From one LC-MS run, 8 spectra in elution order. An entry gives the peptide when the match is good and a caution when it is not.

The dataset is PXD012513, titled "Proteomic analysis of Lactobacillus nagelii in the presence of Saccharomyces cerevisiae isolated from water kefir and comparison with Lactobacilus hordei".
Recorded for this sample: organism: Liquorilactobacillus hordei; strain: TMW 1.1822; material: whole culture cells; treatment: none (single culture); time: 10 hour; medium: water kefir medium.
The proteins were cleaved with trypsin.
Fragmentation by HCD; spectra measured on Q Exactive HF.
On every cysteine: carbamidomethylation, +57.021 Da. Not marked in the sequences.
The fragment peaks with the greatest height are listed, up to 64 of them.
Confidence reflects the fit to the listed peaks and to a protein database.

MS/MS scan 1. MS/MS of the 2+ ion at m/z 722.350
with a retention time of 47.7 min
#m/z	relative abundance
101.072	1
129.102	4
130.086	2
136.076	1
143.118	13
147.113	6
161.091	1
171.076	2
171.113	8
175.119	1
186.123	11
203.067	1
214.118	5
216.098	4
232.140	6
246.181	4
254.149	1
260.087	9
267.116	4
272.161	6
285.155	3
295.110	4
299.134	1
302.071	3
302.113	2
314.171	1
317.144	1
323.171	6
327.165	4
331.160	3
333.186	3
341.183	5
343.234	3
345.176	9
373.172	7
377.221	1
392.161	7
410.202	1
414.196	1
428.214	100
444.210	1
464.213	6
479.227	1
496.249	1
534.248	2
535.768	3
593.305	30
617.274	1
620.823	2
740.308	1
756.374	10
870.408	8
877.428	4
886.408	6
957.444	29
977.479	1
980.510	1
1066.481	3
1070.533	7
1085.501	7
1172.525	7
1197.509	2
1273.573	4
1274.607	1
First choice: SDGIIAHNEEMVK with an M+1 precursor
Confidence: 99%
Runners-up: none
Matched intensity: 24%
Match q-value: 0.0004
Protein's organism: Liquorilactobacillus hordei
Neutral mass: 1442.685 Da (M+1 peak)
Stretches of unproven order: S1-D2, H7-E10
Peak labels: y1+ 147.113; y2+ 246.181; y3+ 377.221; y7+ 886.408; y8+ 957.444; y8++ 479.227; y9+ 1070.533; y9++ 535.768; y11++ 620.823; b2+ 203.067; b3+ 260.087; b4+ 373.172; b10+ 1066.481; y1-H2O+ 129.102; y1-NH3+ 130.086; a4+ 345.176

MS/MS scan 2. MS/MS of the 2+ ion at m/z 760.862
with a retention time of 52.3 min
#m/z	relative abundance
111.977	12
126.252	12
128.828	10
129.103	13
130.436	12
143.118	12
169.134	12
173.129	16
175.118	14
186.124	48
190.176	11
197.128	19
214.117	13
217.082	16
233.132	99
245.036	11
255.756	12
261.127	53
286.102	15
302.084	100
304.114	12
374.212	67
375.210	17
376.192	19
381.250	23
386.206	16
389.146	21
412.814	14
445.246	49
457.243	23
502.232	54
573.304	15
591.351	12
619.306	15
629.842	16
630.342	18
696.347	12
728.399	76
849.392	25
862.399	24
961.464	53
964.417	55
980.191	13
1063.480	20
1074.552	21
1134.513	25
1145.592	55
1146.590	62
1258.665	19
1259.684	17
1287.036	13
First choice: SGIQAVDTGQMEGAR with an M+1 precursor
Confidence: 85%
Runners-up: none
Matched intensity: 13%
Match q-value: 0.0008
Protein's organism: Liquorilactobacillus hordei
Neutral mass: 1519.709 Da (M+1 peak)
Stretches of unproven order: S1-Q4, T8-A14
Peak labels: y1+ 175.118; y8+ 849.392; y9+ 964.417; y10+ 1063.480; y11+ 1134.513; b4+ 386.206; b5+ 457.243

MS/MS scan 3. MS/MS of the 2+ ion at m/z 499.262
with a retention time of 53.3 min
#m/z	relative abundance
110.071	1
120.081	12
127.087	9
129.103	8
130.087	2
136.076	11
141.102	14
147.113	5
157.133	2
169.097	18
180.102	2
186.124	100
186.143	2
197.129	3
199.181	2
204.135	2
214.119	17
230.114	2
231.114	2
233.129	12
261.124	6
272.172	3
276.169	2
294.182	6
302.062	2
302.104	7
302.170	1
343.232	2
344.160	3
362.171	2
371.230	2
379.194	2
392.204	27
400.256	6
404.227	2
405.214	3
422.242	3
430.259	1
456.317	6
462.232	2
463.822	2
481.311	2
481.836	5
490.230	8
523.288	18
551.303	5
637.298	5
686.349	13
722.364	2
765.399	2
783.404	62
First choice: NVPYTQFK with an M+1 precursor
Confidence: 99%
Runners-up: none
Matched intensity: 76%
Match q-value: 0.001
Protein's organism: Liquorilactobacillus hordei
Neutral mass: 996.509 Da (M+1 peak)
Stretches of unproven order: N1-V2
Peak labels: y1+ 147.113; y2+ 294.182; y3+ 422.242; y4+ 523.288; y5+ 686.349; y6+ 783.404; y6++ 392.204; b2+ 214.119; y1-H2O+ 129.103; y1-NH3+ 130.087; y2-H2O+ 276.169; y3-H2O+ 404.227; y3-NH3+ 405.214; y6-H2O+ 765.399; a2+ 186.124; internal-VP 197.129; internal-TQ 230.114; internal-PY-CO 233.129; internal-PY 261.124; internal-PYT-H2O 344.160; internal-PYT 362.171; internal-PYTQ 490.230; internal-PYTQF 637.298; imm F 120.081; imm Y 136.076

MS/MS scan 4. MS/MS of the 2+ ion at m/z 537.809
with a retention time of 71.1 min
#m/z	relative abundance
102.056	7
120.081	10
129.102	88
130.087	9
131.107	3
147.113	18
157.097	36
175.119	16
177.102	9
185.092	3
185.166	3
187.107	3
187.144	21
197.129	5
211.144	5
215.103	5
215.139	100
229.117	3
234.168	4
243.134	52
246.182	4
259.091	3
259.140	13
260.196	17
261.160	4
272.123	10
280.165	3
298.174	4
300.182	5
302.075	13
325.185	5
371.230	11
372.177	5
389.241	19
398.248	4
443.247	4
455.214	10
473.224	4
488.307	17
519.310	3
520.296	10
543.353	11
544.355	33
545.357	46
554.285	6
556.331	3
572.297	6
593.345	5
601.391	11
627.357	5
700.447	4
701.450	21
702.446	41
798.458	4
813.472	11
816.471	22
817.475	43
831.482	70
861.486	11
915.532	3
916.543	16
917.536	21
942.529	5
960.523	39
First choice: IEETLVELK with an M+1 precursor
Confidence: 99%
Runners-up: none
Matched intensity: 54%
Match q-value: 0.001
Protein's organism: Liquorilactobacillus hordei
Neutral mass: 1073.603 Da (M+1 peak)
Stretches of unproven order: none
Peak labels: y1+ 147.113; y2+ 260.196; y3+ 389.241; y4+ 488.307; y5+ 601.391; y6+ 702.446; y7+ 831.482; y8+ 960.523; b2+ 243.134; b3+ 372.177; b4+ 473.224; y1-H2O+ 129.102; y1-NH3+ 130.087; y3-H2O+ 371.230; y7-H2O+ 813.472; b4-H2O+ 455.214; a2+ 215.139; internal-VE 229.117; internal-EE 259.091; internal-ETLV 443.247; imm E 102.056

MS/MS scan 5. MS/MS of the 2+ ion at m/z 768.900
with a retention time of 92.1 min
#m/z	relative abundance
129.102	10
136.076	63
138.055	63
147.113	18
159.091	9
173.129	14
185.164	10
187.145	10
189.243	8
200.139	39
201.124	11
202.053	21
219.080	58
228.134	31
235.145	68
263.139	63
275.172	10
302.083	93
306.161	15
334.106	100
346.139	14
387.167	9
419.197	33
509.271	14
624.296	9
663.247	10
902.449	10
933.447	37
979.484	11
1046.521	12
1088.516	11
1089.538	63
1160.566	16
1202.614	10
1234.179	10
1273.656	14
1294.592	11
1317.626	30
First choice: YVINIDSDGILDAK with an M+1 precursor
Confidence: 90%
Runners-up: none
Matched intensity: 34%
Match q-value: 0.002
Protein's organism: Liquorilactobacillus hordei
Neutral mass: 1535.785 Da (M+1 peak)
Stretches of unproven order: Y1-V2, D6-A13
Peak labels: y1+ 147.113; y9+ 933.447; y10+ 1046.521; y11+ 1160.566; y12+ 1273.656; b2+ 263.139; y1-H2O+ 129.102; y2-H2O+ 200.139; y2-NH3+ 201.124; a2+ 235.145; imm Y 136.076

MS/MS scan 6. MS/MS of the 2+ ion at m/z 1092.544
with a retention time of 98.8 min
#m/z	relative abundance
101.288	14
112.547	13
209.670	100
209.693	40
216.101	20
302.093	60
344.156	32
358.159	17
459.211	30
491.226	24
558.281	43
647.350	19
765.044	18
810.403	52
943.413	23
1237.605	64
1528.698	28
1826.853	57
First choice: SQQFLDQVDAAAVYVNASTR with an M+1 precursor
Confidence: 90%
Runners-up: none
Matched intensity: 32%
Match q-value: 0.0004
Protein's organism: Liquorilactobacillus hordei
Neutral mass: 2183.073 Da (M+1 peak)
Stretches of unproven order: S1-Q2, L5-V8, D9-V13, V15-R20
Peak labels: y6+ 647.350; y7+ 810.403; y12+ 1237.605; b2+ 216.101; b3+ 344.156; b4+ 491.226

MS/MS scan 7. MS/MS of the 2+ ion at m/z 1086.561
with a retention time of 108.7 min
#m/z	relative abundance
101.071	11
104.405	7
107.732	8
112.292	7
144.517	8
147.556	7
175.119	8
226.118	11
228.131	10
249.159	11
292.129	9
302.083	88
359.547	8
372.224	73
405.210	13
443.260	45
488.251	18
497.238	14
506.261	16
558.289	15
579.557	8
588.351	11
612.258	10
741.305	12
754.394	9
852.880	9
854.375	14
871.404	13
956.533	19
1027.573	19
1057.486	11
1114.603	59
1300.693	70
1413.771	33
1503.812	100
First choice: AGVDTANELWSATALLDAPQK with an M+1 precursor
Confidence: 90%
Runners-up: none
Matched intensity: 56%
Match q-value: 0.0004
Protein's organism: Liquorilactobacillus hordei
Neutral mass: 2171.107 Da (M+1 peak)
Stretches of unproven order: A1-V3, D4-E8, T13-L16, P19-K21
Peak labels: y3+ 372.224; y4+ 443.260; y5+ 558.289; y9+ 956.533; y10+ 1027.573; y11+ 1114.603; y12+ 1300.693; y13+ 1413.771; b3+ 228.131; b9+ 871.404; b10+ 1057.486; b6-H2O+ 497.238; b7-NH3+ 612.258; b8-NH3+ 741.305; b9-NH3+ 854.375; a2+ 101.071; internal-PQ 226.118

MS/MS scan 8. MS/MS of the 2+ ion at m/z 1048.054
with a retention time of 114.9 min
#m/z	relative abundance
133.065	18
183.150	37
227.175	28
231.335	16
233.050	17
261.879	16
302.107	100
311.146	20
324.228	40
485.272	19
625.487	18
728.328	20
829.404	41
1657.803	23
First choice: ILPIPFGNATTGLATFADM[Oxidation]K with an M+1 precursor
Confidence: 60%
Runners-up: none
Neutral mass: 2094.093 Da (M+1 peak)
Peak labels: y6+ 728.328; y16+ 1657.803; y16++ 829.404; b2+ 227.175; b3+ 324.228